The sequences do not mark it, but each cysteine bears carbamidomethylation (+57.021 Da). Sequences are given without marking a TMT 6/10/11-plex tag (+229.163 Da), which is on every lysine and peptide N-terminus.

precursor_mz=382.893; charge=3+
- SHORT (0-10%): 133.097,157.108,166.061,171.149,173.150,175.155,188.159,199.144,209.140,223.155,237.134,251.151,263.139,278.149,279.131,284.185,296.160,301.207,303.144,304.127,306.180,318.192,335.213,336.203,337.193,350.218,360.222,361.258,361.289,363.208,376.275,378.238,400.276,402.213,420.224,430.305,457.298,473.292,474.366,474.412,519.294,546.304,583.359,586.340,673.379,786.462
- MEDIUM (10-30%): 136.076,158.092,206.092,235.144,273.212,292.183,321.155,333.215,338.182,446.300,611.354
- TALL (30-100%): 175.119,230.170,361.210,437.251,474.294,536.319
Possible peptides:
1. MLHVVYR - 99%
Modified residues: only the fixed ones
Elemental formula: C50[13C]4H88N13[15N]O11S
Theoretical neutral mass: 1145.6582 Da
Share of listed intensity explained: 86%
Residues whose order the peaks leave open: none
Identified fragments: immonium Y = 136.076, y1-H2O = 157.108, y1-NH3 = 158.092, int VV-CO = 171.149, y1 = 175.119, int VV = 199.144, int HV-CO = 209.140, int LH-CO = 223.155, intact tag = 230.170, int VY-CO = 235.144, int HV = 237.134, int LH = 251.151, int VY = 263.139, b3++ = 306.180, y2-NH3 = 321.155, a1 = 333.215, int HVV = 336.203, y5++ = 337.193, y2 = 338.182, int LHV = 350.218, b1 = 361.210, y3-NH3 = 420.224, y3 = 437.251, a2 = 446.300, b2 = 474.294, y4-NH3 = 519.294, y4 = 536.319, a3 = 583.359, b3 = 611.354, y5 = 673.379, y6 = 786.462

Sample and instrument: Biological source: Arabidopsis thaliana. Sample conditions: material: seedling. Digestion: trypsin. Data were collected with HCD fragmentation on Q Exactive.